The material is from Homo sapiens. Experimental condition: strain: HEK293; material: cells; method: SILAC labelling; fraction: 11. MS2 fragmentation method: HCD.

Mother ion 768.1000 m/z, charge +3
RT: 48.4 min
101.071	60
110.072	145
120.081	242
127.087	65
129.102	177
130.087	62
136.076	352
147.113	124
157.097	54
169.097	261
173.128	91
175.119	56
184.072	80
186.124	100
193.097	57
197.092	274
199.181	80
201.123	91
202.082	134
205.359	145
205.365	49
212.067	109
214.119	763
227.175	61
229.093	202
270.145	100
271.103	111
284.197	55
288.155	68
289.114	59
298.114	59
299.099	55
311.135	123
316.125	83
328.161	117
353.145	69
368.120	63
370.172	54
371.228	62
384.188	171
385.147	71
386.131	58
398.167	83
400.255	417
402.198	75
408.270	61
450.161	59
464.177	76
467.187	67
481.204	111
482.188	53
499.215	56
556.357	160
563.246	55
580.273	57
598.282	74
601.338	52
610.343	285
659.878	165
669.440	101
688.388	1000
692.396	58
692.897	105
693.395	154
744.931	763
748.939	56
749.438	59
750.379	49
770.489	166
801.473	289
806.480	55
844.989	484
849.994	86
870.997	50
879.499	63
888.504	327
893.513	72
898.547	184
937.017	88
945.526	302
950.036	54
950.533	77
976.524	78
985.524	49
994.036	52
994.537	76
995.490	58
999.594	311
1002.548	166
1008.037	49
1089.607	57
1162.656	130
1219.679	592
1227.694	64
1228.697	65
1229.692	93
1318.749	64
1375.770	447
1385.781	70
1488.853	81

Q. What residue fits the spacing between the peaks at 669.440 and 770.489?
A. The gap is 101.049, which matches threonine (T), residue mass 101.048.

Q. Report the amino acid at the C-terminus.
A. K, that is, lysine.

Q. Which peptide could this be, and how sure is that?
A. AKVNNSSLIGVGYTQTLRPGVK, 0.99

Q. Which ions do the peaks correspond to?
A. Q immonium = 101.071; y1-H2O = 129.102; y1-NH3 = 130.087; Y immonium = 136.076; y1 = 147.113; int(GV) = 157.097; int(SL-CO) = 173.128; int(NS-H2O) = 184.072; int(VN-CO) = 186.124; int(LI-CO) = 199.181; int(SL) = 201.123; int(NS) = 202.082; int(VN) = 214.119; int(LI) = 227.175; int(NN) = 229.093; int(SSL-H2O) = 270.145; int(NSS-H2O) = 271.103; int(LIG) = 284.197; int(SSL) = 288.155; int(NSS) = 289.114; int(NNS-H2O) = 298.114; int(NNS) = 316.125; int(VNN) = 328.161; int(SLIG) = 371.228; y4 = 400.255; int(NSSL) = 402.198; y5 = 556.357; y11-H2O 2+ = 601.338; y11 2+ = 610.343; y12 2+ = 659.878; y6 = 669.440; y13 2+ = 688.388; y14 2+ = 744.931; y7 = 770.489; y15 2+ = 801.473; y16 2+ = 844.989; y17-H2O 2+ = 879.499; y17 2+ = 888.504; y8 = 898.547; y18-NH3 2+ = 937.017; y18 2+ = 945.526; y19-NH3 2+ = 994.036; y19-NH3 2+ M+1 = 994.537; y9 = 999.594; y19 2+ = 1002.548; y10 = 1162.656; y11 = 1219.679; y12 = 1318.749; y13 = 1375.770; y14 = 1488.853

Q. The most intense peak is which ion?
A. m/z 688.388 is due to y13 2+, that is, the last 13 residues (GVGYTQTLRPGVK), charge 2+.

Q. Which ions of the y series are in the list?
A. y1, y4, y5, y6, y7, y8, y9, y10, y11, y12, y13, y14, y15, y16, y17, y18 and y19.

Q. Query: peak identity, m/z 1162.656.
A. The identity of the m/z 1162.656 peak is y10: the last 10 residues (YTQTLRPGVK), charge 1+.

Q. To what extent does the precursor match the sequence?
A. The mass error is -1.0 ppm, as the calculated m/z is 768.1008.